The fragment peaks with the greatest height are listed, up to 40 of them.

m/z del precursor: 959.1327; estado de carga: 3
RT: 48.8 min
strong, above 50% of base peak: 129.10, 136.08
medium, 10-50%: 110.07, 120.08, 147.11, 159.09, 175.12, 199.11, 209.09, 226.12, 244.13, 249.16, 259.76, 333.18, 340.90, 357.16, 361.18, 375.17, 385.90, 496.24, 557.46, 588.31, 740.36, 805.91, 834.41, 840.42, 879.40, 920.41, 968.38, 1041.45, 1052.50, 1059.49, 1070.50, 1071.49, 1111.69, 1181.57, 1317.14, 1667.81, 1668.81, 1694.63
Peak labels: 147.11 [y1 +K], 333.18 [y3 +DA], 496.24 [y4 +Y], 740.36 [y6 +ML], 1070.50 [y9 +C[Carbamidomethyl]AV], 1667.81 [y15], 834.41 [y15²⁺], 244.13 [b2 +DK], 375.17 [b3 +M], 129.10 [y1-H2O], 1052.50 [y9-H2O], 226.12 [b2-H2O], 357.16 [b3-H2O], 1181.57 [b22-H2O²⁺], 199.11 [int. PT], 120.08 [imm. F], 136.08 [imm. Y], 1668.81 [y15 iso1]
Match: DKMMAAGFDIKPTQSAIC[Carbamidomethyl]AVMLYDAK
Reliability: 90%
Not ruled out: nothing close
Mods: carbamidomethylation on C18; Formula: C125H203N31O38S4; Theoretical neutral mass: 2874.3788 Da; Error: -0.9 ppm; Intensity explained: 58%; Protein's organism: Prevotella intermedia; Order not shown by the fragments: D1-K2, M4-K11, P12-I17, C18-V20, M21-L22, D24-A25

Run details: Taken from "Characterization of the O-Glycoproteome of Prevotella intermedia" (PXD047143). Source species: Prevotella intermedia ATCC 25611 = DSM 20706. Sample details: strain: ATCC 25611. Digestion was done with trypsin. Recorded on Orbitrap Fusion Lumos.